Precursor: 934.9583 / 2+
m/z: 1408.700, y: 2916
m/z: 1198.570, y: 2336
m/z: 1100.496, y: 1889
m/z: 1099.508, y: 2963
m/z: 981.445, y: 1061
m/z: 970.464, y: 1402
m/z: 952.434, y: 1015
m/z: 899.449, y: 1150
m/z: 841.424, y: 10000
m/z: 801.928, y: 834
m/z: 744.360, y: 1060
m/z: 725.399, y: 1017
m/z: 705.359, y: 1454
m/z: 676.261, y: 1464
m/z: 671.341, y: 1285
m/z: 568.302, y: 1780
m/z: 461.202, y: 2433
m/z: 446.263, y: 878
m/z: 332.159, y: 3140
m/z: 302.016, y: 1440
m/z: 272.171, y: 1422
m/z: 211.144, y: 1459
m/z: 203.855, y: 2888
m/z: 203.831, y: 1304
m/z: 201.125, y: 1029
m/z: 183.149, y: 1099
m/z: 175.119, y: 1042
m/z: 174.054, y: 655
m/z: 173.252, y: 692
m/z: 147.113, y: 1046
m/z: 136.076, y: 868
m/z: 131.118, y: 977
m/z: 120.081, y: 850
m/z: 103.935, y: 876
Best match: LW[Dioxidation]EPLVEEPPADQWK - 90%
Modifications: dioxidation on W2 | Formula: C87H125N19O27 | Calculated monoisotopic mass: 1867.8992 Da | Precursor error: +1.5 ppm | Bond coverage: 8 of 14 | Protein match: NADH dehydrogenase [ubiquinone] 1 alpha subcomplex subunit 5 (NDUFA5, Q16718) | Position in protein: 99-113 | Protein's organism: Homo sapiens | Residues whose order the peaks leave open: L1-W2, P4-L5, P10-W14
Fragment assignments: y7 (841.424) | b2 (332.159) | y9 (1099.508) | y12 (1408.700) | b3 (461.202) | y10 (1198.570) | int(PL) (211.144) | y8 (970.464) | b5 (671.341) | b7 (899.449) | int(PL-CO) (183.149) | y6 (744.360) | y1 (147.113) | y8-H2O (952.434)

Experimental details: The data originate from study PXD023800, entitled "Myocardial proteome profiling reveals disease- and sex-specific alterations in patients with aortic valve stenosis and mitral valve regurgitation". organism=Homo sapiens. Conditions of this sample: run type: pooled QC; method: Q Exactive HF-X, label-free data-dependent acquisition, unfractionated. The enzyme used for digestion was trypsin. Fragmentation mode: HCD.